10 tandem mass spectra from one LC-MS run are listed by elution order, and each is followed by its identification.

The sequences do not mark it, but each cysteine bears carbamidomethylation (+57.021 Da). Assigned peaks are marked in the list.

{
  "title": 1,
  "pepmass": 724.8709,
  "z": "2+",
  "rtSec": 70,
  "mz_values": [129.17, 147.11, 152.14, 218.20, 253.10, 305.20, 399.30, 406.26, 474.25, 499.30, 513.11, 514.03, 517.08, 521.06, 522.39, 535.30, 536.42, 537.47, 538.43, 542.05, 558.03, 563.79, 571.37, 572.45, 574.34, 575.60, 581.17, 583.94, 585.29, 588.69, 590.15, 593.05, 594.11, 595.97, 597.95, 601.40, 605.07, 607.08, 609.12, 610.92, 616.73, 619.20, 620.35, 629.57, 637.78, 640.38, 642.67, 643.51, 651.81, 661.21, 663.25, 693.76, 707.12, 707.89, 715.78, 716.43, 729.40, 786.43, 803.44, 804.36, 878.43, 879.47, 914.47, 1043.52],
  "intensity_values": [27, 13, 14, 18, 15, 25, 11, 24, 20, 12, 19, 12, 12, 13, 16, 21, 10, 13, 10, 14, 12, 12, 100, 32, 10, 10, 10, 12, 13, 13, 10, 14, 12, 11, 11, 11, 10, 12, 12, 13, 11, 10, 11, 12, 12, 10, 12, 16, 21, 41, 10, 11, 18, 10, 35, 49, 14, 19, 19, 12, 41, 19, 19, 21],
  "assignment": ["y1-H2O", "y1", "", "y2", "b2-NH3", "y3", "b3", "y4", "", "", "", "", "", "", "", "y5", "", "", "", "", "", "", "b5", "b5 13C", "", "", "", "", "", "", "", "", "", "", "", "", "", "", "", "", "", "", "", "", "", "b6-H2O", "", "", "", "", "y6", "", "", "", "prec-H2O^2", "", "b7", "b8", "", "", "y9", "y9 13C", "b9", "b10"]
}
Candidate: LREGN(deam)SAGKETSAK, probability 0.99
Share of listed intensity explained: 43% | Order not fixed by the main ion series: L1-E3, G4-N5, S6-A7

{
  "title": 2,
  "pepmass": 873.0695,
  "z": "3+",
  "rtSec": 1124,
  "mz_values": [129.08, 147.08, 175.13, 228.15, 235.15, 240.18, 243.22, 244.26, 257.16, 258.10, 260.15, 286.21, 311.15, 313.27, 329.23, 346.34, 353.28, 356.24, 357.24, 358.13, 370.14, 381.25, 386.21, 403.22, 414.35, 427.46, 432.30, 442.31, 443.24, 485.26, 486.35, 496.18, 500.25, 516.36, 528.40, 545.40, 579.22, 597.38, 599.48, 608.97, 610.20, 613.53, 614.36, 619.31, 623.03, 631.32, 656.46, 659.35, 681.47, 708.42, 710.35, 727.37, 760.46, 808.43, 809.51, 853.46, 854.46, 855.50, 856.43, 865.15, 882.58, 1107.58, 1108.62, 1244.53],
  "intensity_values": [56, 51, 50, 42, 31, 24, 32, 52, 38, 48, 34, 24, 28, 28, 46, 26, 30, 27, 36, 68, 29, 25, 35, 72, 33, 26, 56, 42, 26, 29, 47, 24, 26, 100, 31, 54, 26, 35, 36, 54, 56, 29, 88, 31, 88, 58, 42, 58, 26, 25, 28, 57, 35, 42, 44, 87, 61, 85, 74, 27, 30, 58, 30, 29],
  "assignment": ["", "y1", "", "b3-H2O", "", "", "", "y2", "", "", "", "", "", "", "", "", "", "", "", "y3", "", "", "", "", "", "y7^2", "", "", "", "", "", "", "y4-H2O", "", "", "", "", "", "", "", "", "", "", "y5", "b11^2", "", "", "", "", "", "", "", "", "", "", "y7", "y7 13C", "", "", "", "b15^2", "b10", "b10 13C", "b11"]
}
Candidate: ASSFNTERVDHIYQDPHTCNPK via the M+1 peak, probability 0.90
Share of listed intensity explained: 25% | Order not fixed by the main ion series: A1-D10, I12-D15, P16-H17, T18-C19

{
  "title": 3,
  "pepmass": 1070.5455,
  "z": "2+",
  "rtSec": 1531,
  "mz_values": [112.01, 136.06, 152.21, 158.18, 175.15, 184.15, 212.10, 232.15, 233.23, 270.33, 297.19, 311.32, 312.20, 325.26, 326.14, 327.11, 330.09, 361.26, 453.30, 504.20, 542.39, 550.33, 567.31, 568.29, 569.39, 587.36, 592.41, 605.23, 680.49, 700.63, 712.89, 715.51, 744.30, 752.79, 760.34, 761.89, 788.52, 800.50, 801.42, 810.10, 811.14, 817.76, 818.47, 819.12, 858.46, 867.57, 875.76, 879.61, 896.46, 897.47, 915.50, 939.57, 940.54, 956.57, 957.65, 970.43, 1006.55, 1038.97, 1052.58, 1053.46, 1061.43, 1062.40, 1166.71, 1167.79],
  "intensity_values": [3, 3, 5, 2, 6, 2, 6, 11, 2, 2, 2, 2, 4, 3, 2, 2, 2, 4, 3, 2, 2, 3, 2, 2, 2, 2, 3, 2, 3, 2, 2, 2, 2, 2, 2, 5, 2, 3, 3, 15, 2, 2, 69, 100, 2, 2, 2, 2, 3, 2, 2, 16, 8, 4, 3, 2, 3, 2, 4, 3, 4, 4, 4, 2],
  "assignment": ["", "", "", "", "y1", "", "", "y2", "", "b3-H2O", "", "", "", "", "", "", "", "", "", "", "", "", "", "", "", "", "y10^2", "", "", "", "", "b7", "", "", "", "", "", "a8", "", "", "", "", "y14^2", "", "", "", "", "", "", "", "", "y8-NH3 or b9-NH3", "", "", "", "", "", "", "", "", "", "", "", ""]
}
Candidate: LSSTDPNLQNIPVRNEEGR via the M+1 peak, probability 0.99
Share of listed intensity explained: 30% | Order not fixed by the main ion series: L1-D5, P6-N7, L8-Q9, N10-E17

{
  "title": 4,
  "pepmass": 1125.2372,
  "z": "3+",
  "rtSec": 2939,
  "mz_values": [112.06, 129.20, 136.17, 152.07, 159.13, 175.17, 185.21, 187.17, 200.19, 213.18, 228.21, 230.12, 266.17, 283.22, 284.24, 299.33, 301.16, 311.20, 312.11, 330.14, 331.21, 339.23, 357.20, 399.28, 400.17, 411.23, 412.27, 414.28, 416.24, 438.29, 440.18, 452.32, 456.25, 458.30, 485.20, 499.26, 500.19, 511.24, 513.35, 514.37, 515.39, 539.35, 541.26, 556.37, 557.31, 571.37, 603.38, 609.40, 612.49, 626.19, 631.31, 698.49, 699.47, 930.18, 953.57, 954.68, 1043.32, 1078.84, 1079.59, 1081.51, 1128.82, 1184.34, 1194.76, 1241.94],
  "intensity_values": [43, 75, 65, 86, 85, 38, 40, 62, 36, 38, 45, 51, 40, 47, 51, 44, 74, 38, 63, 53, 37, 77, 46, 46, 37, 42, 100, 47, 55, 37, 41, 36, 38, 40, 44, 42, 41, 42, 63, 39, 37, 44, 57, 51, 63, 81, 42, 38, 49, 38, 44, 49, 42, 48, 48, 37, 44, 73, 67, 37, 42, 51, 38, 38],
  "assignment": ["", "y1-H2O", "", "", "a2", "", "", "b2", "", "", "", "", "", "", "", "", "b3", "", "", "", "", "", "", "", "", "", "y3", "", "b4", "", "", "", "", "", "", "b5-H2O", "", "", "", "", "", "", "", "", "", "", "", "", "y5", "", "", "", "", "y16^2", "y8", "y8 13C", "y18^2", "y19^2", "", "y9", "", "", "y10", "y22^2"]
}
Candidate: DANDTGSTEVQVALLTAQINHLQGHFAEHKK via the M+1 peak, probability 0.85
Share of listed intensity explained: 28% | Order not fixed by the main ion series: D1-A2, T5-E9, V10-V12, T16-H21, G24-F26, A27-E28, H29-K31

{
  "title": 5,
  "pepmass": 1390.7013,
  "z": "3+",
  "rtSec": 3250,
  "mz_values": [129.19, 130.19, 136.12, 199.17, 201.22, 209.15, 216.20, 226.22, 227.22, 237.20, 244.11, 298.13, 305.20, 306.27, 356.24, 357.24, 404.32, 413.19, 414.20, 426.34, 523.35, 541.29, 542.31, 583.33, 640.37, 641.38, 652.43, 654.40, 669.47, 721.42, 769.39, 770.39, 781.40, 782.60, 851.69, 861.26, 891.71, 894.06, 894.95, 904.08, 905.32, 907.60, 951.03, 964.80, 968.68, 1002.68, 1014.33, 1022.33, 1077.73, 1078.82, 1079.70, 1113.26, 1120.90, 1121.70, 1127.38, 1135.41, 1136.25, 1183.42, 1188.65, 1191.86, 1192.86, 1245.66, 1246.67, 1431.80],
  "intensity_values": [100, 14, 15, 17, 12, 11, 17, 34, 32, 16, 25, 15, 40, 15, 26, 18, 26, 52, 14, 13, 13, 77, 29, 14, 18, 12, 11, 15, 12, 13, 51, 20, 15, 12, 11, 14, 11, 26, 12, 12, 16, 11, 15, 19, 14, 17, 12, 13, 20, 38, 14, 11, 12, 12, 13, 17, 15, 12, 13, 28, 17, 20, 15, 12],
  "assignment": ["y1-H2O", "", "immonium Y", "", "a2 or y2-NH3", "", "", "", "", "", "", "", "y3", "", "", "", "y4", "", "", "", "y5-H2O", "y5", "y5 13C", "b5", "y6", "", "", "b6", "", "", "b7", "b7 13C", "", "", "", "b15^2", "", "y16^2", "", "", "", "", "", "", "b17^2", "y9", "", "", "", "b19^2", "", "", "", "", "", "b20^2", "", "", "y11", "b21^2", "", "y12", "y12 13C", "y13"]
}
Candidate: IDKPEADPDRVKNELSQYGILPEEWGGESQFVHVSAK via the M+2 peak, probability 0.90 or IDKPEADPDRVKN(deam)ELSQYGILPEEWGGESQFVHVSAK via the M+1 peak, probability 0.10
Either deamidation, or the instrument picked a heavier isotope.
Share of listed intensity explained: 50% | Order not fixed by the main ion series: I1-E5, P8-L15, S16-Q17, Y18-G19, P22-E24, G27-E28, S29-F31, S35-K37

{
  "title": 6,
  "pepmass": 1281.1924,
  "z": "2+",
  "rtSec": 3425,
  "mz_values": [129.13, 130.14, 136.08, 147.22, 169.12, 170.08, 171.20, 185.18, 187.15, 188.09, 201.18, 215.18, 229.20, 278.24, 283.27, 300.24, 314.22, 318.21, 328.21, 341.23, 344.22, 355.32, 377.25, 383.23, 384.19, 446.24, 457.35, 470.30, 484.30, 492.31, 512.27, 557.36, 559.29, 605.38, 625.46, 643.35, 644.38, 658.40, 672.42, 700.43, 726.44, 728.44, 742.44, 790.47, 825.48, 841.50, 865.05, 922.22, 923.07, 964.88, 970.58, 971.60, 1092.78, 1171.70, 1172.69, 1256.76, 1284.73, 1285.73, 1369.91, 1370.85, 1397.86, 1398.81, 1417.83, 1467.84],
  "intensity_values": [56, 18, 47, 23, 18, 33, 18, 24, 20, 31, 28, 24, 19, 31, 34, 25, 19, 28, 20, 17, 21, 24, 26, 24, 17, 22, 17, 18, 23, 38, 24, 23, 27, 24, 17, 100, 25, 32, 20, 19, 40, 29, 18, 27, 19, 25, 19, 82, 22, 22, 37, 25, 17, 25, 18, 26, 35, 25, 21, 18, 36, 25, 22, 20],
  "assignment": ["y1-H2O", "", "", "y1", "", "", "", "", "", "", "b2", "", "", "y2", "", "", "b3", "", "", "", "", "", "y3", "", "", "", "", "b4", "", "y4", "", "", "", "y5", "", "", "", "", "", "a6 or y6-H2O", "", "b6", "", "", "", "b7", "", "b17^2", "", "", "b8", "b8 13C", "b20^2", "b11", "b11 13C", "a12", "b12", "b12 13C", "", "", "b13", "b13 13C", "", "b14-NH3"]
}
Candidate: SLLREEIEGSGILSKDDIIDVMK via the M+1 peak, probability 0.90
Share of listed intensity explained: 41% | Order not fixed by the main ion series: S1-L2, G9-G11, S14-D17

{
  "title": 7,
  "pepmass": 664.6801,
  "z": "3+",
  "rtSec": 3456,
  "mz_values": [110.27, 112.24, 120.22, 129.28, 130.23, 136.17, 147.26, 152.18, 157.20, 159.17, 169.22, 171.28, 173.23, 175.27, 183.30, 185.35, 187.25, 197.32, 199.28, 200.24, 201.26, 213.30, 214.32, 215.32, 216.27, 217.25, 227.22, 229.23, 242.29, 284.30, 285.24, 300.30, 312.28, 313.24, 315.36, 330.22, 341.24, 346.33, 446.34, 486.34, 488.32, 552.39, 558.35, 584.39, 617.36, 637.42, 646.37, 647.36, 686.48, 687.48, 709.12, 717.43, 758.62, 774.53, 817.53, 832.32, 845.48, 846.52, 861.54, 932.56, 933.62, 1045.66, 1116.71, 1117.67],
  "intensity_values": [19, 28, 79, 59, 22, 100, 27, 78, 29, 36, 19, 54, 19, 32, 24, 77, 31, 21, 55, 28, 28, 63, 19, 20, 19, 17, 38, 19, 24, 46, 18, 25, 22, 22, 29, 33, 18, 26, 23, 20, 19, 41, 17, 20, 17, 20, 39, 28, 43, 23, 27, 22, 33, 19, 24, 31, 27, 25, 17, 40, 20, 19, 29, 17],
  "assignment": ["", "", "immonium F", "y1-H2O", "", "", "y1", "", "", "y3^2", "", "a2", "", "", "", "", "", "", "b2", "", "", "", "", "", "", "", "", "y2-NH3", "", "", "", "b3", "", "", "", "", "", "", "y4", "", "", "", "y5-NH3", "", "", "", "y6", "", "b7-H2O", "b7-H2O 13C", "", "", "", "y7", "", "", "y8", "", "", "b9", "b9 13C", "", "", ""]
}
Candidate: VVTLSGFVESQAQAEEAVK, probability 0.90
Share of listed intensity explained: 30% | Order not fixed by the main ion series: L4-E9, S10-Q11, A14-E15, A17-V18

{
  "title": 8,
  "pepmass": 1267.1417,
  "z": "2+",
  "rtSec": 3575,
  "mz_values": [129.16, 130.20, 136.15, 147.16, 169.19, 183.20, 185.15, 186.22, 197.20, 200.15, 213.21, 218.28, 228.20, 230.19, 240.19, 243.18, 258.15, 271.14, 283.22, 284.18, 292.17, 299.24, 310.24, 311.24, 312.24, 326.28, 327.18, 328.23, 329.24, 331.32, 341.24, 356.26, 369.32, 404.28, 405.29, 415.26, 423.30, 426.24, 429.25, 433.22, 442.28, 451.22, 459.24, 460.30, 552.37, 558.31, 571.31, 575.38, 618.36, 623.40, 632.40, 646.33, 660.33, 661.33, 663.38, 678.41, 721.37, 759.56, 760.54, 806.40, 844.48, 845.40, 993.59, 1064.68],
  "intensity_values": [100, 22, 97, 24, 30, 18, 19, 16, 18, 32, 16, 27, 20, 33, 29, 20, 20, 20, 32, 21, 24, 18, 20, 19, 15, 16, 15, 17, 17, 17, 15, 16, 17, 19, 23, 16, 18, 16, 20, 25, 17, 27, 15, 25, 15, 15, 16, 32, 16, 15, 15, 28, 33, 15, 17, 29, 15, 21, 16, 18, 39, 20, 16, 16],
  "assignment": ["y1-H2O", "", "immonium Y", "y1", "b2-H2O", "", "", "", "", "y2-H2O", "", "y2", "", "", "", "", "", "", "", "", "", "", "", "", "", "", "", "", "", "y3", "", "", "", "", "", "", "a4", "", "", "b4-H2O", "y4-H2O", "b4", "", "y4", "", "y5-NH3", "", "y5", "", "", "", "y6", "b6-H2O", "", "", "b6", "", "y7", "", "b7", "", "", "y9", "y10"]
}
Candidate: EGYTKVQNASYQVAAYLADEIAK via the M+1 peak, probability 0.95
Share of listed intensity explained: 44% | Order not fixed by the main ion series: E1-T4, K5-V6, N8-V13, A15-Y16

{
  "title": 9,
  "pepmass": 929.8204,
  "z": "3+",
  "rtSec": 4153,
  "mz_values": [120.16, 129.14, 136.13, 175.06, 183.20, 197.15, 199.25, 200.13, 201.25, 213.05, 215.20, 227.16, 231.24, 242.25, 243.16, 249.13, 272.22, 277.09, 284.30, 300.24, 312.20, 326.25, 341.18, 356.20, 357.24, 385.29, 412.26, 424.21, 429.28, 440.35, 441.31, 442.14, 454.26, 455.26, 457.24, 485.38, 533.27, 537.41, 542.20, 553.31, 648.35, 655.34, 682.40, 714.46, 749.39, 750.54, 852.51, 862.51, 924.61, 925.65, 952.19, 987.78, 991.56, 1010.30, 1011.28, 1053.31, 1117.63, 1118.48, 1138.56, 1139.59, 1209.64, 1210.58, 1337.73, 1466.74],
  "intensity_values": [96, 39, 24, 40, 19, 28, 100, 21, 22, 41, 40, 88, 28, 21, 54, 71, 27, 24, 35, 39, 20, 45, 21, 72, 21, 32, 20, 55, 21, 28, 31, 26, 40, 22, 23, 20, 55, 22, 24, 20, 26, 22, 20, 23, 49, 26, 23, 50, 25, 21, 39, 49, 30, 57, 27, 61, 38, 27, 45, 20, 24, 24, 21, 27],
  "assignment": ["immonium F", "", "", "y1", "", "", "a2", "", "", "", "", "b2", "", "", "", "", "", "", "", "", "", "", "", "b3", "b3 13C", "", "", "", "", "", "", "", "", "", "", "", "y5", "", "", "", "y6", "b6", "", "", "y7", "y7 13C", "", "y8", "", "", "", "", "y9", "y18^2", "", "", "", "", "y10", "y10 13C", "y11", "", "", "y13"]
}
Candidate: ILEIEGLPDLKVEQAFELTDASAER via the M+1 peak, probability 0.90
Share of listed intensity explained: 38% | Order not fixed by the main ion series: I4-G6, P8-V12, E13-Q14, A21-E24

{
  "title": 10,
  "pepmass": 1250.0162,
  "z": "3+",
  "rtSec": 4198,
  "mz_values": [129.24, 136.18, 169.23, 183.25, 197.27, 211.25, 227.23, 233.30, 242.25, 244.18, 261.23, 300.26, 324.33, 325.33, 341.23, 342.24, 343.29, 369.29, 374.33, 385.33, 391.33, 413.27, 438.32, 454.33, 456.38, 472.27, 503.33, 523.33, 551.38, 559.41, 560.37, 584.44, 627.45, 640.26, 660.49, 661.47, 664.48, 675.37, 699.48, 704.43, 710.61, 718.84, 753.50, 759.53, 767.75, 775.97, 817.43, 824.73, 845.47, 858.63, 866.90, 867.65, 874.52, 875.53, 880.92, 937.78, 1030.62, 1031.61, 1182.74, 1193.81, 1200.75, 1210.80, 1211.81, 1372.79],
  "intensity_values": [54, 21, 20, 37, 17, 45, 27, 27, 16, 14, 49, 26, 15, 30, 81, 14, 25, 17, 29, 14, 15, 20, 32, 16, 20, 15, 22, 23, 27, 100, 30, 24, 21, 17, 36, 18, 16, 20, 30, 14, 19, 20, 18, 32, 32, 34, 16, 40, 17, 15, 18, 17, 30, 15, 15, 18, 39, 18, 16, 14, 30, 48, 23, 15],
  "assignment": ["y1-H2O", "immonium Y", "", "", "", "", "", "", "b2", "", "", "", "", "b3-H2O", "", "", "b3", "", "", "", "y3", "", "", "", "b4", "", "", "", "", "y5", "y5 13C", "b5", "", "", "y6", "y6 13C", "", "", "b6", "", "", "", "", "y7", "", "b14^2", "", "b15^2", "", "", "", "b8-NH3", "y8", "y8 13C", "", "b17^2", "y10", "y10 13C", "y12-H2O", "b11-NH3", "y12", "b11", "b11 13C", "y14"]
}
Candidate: KITLQN(deam)GKLNVPENPIIPYIEGDGIGVDVTPAMLK, probability 0.95
Share of listed intensity explained: 49% | Order not fixed by the main ion series: K1-I2, G7-V11, P12-N14, P18-E21, G22-D23, G24-I25, G26-V27, P31-A32, M33-K35

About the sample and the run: Species sampled: Escherichia coli. Clinical Escherichia coli and Klebsiella pneumoniae isolates were profiled by whole genome sequencing, broth microdilution susceptibility testing and shotgun proteomics to see which antimicrobial resistance proteins can be detected by LC-MS/MS and explain resistance to beta-lactams, aminoglycosides and fluoroquinolones. Protein abundances, including porins, were compared between resistant and susceptible isolates. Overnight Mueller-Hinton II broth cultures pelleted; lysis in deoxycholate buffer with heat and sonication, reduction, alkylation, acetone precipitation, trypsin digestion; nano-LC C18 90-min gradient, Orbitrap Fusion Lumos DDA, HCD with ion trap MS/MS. Recorded for this sample: material: cell pellet; medium: Mueller-Hinton II broth; time: overnight culture. Digestion was done with trypsin. Measured on Orbitrap Fusion Lumos (HCD). MS2 resolution: low (0.5 m/z tolerance).